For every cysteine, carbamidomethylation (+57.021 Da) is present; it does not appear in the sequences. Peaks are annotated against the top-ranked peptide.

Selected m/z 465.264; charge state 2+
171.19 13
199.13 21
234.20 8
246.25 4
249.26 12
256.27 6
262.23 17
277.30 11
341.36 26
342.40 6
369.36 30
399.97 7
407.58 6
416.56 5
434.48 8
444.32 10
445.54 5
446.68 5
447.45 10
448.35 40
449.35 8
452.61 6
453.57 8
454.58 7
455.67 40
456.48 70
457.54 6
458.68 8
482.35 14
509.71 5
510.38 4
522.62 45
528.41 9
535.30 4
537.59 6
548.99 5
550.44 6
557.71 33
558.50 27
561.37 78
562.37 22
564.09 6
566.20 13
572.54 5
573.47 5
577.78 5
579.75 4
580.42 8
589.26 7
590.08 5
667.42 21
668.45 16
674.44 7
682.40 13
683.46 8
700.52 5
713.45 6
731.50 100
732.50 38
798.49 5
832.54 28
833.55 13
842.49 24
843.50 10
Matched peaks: {"a_2": 171.19, "b_2": 199.13, "b_3": 256.27, "y_2": 262.23, "b_4": 369.36, "y_3": 448.35, "y_3 isotope": 449.35, "parent-H2O++": 456.48, "b_5": 482.35, "y_4": 561.37, "y_4 isotope": 562.37, "b_6": 668.45, "y_5": 674.44, "y_6-H2O": 713.45, "y_6": 731.50, "y_6 isotope": 732.50, "y_7": 832.54, "y_7 isotope": 833.55}
Candidates: {"PTGIIWSR": "99%"}
Modifications: none
Elemental formula: C43H68N12O11
Bonds covered: 6 of 7
Observed mass: 928.513 Da
Order taken from the database: S7-R8

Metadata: Taxonomy: Magallana gigas. Proteolysis: trypsin. Fragment masses are of low resolution, good to about 0.5 m/z.